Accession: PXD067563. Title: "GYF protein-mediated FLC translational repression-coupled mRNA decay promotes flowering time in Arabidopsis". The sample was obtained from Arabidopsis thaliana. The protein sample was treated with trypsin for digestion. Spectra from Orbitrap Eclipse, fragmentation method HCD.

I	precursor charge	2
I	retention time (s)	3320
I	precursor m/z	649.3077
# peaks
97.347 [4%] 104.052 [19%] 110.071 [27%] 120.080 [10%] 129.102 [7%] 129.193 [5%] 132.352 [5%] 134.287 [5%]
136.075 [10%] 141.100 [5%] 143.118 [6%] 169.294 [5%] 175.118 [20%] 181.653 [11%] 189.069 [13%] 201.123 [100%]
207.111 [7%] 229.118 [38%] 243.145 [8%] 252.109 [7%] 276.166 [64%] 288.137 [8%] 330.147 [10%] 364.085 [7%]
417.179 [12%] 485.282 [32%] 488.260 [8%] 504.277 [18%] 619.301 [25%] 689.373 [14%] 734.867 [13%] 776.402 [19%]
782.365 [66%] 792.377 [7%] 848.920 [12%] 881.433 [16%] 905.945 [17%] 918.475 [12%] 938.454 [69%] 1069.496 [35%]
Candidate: DIMGVYDLDTR
Assignment confidence: almost certain, 99%
PTMs: none; Precursor error: -0.9 ppm; Bond coverage: 8 of 10; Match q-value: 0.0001; Precursor neutral mass: 1296.601 Da; Residues whose order the peaks leave open: D1-I2, L8-D9
Peaks accounted for: 104.052 = imm. M; 136.075 = imm. Y; 175.118 = y1; 189.069 = int. MG; 201.123 = a2; 229.118 = b2; 276.166 = y2; 288.137 = int. MGV; 417.179 = b4; 504.277 = y4; 619.301 = y5; 782.365 = y6; 881.433 = y7; 938.454 = y8; 1069.496 = y9